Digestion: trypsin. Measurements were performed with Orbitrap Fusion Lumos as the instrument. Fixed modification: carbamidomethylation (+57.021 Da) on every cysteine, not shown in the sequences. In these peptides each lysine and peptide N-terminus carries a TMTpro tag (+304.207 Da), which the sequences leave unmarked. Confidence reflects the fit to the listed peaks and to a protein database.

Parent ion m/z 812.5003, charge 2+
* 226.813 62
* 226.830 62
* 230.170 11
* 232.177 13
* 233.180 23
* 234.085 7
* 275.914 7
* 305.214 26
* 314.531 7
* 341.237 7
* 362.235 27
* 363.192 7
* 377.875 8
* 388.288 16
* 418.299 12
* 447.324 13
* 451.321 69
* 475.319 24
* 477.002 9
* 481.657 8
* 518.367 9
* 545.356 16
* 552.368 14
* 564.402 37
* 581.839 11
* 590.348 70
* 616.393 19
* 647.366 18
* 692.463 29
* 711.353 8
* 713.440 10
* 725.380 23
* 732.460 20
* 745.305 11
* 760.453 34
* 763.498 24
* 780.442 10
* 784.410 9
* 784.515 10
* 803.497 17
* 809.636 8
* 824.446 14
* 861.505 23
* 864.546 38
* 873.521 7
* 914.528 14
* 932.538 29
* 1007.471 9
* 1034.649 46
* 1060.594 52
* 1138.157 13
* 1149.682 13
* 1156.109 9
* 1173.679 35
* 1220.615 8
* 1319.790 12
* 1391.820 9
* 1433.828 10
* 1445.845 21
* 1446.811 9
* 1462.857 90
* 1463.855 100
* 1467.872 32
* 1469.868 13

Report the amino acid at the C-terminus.
K (lysine).

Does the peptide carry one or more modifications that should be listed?
Modifications to report: none.

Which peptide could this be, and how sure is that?
GIDGLTAQLK
Confidence: very high, 99%

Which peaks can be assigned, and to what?
451.321 [y1] | 564.402 [y2] | 692.463 [y3] | 763.498 [y4] | 864.546 [y5] | 1034.649 [y7] | 1149.682 [y8] | 362.235 [b1] | 475.319 [b2] | 590.348 [b3] | 647.366 [b4] | 760.453 [b5] | 861.505 [b6] | 932.538 [b7] | 1060.594 [b8] | 1173.679 [b9] | 914.528 [b7-H2O] | 447.324 [a2] | 732.460 [a5] | 803.497 [precursor-H2O 2+] | 305.214 [cleaved tag]

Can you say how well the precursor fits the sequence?
We calculate m/z 812.4999, so the error is +0.5 ppm.

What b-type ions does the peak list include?
b1, b2, b3, b4, b5, b6, b7, b8 and b9.

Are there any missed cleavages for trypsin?
No.

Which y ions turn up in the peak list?
y1, y2, y3, y4, y5, y7 and y8.